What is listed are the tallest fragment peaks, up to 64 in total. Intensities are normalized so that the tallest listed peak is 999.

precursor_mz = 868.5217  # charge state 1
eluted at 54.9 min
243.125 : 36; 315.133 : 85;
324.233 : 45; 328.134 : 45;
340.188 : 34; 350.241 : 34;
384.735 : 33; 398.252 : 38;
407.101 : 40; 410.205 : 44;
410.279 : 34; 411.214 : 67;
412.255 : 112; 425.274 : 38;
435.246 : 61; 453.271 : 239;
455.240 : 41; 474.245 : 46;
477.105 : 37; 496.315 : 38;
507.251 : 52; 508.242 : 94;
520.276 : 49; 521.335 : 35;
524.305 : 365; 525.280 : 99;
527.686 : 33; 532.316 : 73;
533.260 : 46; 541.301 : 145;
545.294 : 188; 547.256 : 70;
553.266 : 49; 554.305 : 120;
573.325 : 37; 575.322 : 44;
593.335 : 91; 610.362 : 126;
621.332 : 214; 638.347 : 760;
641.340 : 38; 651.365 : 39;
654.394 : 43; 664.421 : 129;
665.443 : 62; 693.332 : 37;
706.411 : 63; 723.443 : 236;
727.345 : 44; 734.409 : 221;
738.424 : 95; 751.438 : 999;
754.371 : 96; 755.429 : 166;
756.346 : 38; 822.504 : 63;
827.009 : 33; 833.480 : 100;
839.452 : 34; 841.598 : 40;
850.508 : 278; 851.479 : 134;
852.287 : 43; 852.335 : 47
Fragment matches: {"int EAN": 315.133, "b3": 324.233, "int PIE": 340.188, "a4": 425.274, "b4": 453.271, "a5": 496.315, "b5": 524.305, "y5": 545.294, "a6": 610.362, "b6-NH3": 621.332, "b6": 638.347, "y6-NH3": 641.340, "a7": 723.443, "b7-NH3": 734.409, "b7": 751.438, "y7": 755.429, "prec-H2O": 850.508, "prec-NH3": 851.479}
Top hit: LPIEANLV (confidence 99%)
Elemental formula: C40H69N9O12 | Calculated mass: 867.5066 Da | Error: +9.0 ppm | Matched intensity: 61% | Backbone bonds with an ion: 6 of 7 | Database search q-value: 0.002 | Taxon: Homo sapiens

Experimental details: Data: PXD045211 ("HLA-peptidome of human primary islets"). The sample material stems from Homo sapiens. The study asks how interferon-alpha changes the HLA class I peptide repertoire presented by pancreatic beta cells, relevant to type 1 diabetes. This dataset holds the validation arm: HLA-I-bound peptides eluted from untreated primary human islet preparations from two non-diabetic donors, each injected twice. Conditions of this sample: material: pancreatic islets; clinical group: non-diabetic donor; treatment: none (untreated); extract: HLA class I-bound peptides (W6/32 immunoprecipitation). Which protease was used? None; the peptides were measured undigested. The data come from timsTOF SCP.